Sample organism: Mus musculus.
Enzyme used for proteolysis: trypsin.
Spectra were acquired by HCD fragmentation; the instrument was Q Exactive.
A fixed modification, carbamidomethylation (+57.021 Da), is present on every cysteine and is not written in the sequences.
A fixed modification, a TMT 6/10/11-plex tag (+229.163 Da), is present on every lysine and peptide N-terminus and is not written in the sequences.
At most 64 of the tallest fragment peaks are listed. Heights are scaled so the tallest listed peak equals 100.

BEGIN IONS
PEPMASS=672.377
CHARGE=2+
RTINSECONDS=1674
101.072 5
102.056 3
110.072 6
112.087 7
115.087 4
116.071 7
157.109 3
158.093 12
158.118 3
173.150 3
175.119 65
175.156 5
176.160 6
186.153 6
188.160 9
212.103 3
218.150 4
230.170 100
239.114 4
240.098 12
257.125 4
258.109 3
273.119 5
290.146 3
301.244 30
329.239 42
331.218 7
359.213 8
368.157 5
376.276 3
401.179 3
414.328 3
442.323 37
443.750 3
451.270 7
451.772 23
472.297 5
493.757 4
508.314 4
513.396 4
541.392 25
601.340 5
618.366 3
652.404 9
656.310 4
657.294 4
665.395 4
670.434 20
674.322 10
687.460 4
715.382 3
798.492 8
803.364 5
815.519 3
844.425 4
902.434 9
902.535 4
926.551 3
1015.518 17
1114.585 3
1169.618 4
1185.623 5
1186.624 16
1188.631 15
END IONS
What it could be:
- VLVEQQQDR: 99%
Mods: only the fixed ones; Backbone bonds with an ion: 8 of 8; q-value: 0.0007; Protein match: Protein DDI1 homolog 2 (Ddi2, A2ADY9); Residues: 174-182; Order not fixed by the main ion series: none
Assignments: 101.072 -> imm. Q, 102.056 -> imm. E, 112.087 -> imm. R-NH3, 157.109 -> y1-H2O, 158.093 -> y1-NH3, 175.119 -> y1, 230.170 -> cleaved tag, 240.098 -> internal EQ-H2O, 257.125 -> internal QQ, 258.109 -> internal EQ, 273.119 -> y2-NH3, 290.146 -> y2, 301.244 -> a1, 329.239 -> b1, 401.179 -> y3-NH3, 414.328 -> a2, 442.323 -> b2, 513.396 -> a3, 541.392 -> b3, 656.310 -> y5-H2O, 657.294 -> y5-NH3, 670.434 -> b4, 674.322 -> y5, 798.492 -> b5, 803.364 -> y6, 902.434 -> y7, 926.551 -> b6, 1015.518 -> y8